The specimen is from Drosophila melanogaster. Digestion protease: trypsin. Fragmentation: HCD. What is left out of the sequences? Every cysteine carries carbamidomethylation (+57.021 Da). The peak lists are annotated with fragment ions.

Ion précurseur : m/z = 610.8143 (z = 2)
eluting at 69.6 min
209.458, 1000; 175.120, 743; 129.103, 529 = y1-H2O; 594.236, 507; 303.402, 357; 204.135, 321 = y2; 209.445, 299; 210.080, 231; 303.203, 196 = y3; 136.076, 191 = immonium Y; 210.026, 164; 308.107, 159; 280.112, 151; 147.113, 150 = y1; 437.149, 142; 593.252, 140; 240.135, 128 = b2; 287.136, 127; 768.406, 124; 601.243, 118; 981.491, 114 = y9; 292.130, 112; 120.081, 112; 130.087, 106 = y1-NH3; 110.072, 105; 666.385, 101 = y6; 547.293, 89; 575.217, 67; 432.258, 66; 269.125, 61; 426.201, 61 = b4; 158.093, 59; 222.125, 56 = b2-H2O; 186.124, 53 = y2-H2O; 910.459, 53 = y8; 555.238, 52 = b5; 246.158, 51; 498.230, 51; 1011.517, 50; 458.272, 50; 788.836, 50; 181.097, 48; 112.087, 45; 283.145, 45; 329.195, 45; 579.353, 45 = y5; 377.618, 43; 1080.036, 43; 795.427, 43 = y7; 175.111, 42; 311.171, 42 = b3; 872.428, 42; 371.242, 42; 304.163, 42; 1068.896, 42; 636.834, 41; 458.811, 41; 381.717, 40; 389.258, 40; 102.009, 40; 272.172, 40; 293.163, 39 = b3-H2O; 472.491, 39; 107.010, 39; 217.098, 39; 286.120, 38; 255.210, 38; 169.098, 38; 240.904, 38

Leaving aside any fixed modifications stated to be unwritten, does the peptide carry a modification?
Yes, this peptide has cyclisation to pyroglutamate on the N-terminus.

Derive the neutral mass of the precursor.
That works out to 1219.614 Da: (m/z − 1.00728) × 2.

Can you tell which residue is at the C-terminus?
That is lysine (K).

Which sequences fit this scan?
(-17.03)-QKADESYIVGK
Confidence in the match: 99%

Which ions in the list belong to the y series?
y1, y2, y3, y5, y6, y7, y8 and y9.

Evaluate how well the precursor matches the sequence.
That is an error of +4.6 ppm, since the calculated m/z is 610.8115.

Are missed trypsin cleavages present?
1, on the C-terminal side of K2.